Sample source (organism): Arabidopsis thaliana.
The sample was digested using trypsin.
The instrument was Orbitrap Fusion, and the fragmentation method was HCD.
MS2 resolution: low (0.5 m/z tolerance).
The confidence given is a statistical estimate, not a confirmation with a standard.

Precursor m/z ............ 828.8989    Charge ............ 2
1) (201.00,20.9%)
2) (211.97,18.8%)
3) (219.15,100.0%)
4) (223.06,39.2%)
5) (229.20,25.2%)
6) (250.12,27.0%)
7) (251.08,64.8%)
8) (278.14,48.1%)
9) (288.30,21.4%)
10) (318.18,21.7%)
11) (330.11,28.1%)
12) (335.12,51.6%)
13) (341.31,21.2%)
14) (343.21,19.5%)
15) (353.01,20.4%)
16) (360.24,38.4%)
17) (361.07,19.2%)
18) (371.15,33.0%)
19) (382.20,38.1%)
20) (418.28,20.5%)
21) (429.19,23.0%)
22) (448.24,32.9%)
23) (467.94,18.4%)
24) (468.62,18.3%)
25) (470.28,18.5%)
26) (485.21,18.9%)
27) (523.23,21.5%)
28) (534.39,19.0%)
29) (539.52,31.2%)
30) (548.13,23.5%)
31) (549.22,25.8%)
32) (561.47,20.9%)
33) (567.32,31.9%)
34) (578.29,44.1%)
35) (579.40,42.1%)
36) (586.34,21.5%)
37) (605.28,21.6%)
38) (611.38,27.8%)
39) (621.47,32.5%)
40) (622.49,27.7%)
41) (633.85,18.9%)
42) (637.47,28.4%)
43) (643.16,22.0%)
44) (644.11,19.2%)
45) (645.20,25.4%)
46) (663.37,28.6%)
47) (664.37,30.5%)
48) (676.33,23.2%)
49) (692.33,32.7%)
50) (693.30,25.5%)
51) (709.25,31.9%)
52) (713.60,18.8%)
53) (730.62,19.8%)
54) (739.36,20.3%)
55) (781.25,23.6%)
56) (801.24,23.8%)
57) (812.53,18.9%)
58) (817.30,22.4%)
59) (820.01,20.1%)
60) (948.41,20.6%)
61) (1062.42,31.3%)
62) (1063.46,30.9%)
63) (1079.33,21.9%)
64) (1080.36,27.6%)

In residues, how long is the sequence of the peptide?
A total of 15 residues.

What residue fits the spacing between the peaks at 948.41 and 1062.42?
The spacing comes out at 114.01. That corresponds to asparagine (N), residue mass 114.04.

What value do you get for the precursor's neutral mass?
The expression (m/z − 1.00728) × 2 evaluates to 1655.783 Da.

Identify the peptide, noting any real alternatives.
NYGLFNPDGTPVYSL
P(correct): 99%

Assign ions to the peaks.
219.15: y2
382.20: y3
578.29: y5
948.41: y9
1062.42: y10
278.14: b2
335.12: b3
448.24: b4
709.25: b6
1079.33: b10
318.18: b3-NH3
692.33: b6-NH3
250.12: a2
567.32: a5
820.01: precursor-H2O 2+

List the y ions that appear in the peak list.
y2, y3, y5, y9 and y10.

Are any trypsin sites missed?
No, none.

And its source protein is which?
Glucan endo-1,3-beta-glucosidase 10 (At5g42100, Q9FHX5), residues 332 to 346; it is shared, with other genes numbering 3.